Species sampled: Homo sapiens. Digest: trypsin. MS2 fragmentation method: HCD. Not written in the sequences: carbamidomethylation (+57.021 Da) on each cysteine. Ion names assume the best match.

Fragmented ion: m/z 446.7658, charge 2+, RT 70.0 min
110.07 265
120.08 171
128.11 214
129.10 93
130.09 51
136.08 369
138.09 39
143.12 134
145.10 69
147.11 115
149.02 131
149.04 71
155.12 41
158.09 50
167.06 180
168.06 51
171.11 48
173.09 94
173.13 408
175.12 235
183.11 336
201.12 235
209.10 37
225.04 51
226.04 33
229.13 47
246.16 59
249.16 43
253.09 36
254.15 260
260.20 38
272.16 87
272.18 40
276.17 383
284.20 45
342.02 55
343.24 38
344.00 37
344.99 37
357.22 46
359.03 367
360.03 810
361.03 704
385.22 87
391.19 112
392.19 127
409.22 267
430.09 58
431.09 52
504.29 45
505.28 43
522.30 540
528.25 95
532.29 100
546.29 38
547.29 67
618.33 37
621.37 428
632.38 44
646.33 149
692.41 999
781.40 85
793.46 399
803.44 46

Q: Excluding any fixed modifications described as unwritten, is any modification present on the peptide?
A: Negative.

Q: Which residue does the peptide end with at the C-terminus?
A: R (arginine).

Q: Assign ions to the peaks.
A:
y1: 175.12
y2: 246.16
y3: 409.22
y4: 522.30
y5: 621.37
y6: 692.41
y7: 793.46
b2: 201.12
b3: 272.16
y1-17: 158.09
y2-17: 229.13
y3-17: 392.19
y4-18: 504.29
y4-17: 505.28
b2-18: 183.11
b3-18: 254.15
a2: 173.13
AV-28 internal: 143.12
TA-28 internal: 145.10
AV internal: 171.11
TA internal: 173.09
AVI internal: 284.20
imm(Y): 136.08

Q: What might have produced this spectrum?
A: VTAVIYAR, 99%

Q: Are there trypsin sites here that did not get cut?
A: No.

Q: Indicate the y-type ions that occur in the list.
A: y1, y2, y3, y4, y5, y6 and y7.